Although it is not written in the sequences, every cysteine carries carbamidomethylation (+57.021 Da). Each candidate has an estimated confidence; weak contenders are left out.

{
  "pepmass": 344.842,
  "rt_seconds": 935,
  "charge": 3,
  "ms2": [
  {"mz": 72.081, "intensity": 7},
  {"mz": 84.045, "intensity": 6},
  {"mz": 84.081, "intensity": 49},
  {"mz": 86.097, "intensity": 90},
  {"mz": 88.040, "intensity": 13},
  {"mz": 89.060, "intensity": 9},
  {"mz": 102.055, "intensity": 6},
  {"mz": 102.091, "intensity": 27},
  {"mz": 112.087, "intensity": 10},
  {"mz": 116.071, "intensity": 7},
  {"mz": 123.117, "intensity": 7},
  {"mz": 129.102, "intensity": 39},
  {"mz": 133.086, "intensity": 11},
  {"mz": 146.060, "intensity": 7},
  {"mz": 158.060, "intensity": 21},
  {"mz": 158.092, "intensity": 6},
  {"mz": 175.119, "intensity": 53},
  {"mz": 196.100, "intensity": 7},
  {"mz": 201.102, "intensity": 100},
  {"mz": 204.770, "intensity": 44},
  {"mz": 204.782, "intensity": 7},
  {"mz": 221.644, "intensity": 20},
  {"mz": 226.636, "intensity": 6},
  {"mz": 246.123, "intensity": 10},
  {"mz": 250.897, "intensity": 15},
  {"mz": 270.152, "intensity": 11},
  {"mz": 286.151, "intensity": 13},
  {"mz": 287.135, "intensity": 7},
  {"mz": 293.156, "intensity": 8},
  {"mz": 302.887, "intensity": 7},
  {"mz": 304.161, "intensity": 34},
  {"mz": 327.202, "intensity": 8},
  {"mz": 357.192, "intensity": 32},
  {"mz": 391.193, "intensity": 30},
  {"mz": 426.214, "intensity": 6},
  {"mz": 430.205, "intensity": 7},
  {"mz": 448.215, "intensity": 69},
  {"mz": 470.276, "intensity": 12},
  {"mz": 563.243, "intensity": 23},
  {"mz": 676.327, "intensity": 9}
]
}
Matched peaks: 175.119 is y1, 304.161 is y2, 391.193 is y3, 196.100 is y3++, 448.215 is y4, 563.243 is y5, 676.327 is y6, 357.192 is b2, 470.276 is b3, 293.156 is b4++, 158.092 is y1-NH3, 286.151 is y2-H2O, 287.135 is y2-NH3, 430.205 is y4-H2O, 226.636 is b3-H2O++, 201.102 is a1, 84.045 is Imm-E-H2O, 84.081 is Imm-K-NH3, 86.097 is Imm-L/I, 88.040 is Imm-D, 102.055 is Imm-E, 112.087 is Imm-R-NH3
Best match: [Acetyl]-WKIDGSER (90%)
Molecular formula: C45H69N13O15 | Theoretical neutral mass: 1031.5036 Da | Intensity explained: 69% | Bond coverage: 6 of 7 | Order not shown by the fragments: W1-K2

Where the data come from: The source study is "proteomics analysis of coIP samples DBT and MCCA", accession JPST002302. Origin (species): Mus musculus. Sample conditions: treatment: IgG control pull-down. Digestion enzyme: trypsin. Tandem mass spectra were obtained on Q Exactive by means of HCD fragmentation.